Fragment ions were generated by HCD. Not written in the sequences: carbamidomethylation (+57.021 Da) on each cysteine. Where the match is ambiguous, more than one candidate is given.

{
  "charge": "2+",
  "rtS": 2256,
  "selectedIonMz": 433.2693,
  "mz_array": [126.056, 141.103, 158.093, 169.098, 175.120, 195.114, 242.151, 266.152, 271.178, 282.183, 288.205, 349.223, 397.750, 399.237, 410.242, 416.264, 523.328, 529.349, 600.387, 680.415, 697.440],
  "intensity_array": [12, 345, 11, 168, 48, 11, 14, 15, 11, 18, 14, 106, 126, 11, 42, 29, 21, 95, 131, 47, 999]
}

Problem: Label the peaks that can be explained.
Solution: y1 +R = 175.120, y2 +I = 288.205, y3 +Q = 416.264, y4 +L = 529.349, y5 +A = 600.387, y6 +P = 697.440, y6++ = 349.223, y7++ +P = 397.750, b2 +AP = 169.098, b3 +P = 266.152, y1-NH3 = 158.093, y2-NH3 = 271.178, y3-NH3 = 399.237, y6-NH3 = 680.415, a2 = 141.103, int(PP) = 195.114, int(LQ) = 242.151, int(PAL) = 282.183, int(PALQ) = 410.242, int(PALQI) = 523.328

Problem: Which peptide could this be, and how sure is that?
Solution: APPALQIR
Certainty: 99%

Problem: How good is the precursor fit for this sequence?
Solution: The computed m/z is 433.2663; the error is therefore +6.8 ppm.

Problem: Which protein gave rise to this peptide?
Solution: Vimentin-type intermediate filament-associated coiled-coil protein (VMAC, Q2NL98), residues 3 to 10.

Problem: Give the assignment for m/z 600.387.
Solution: That peak, m/z 600.387, is y5: the last 5 residues (ALQIR), charge 1+.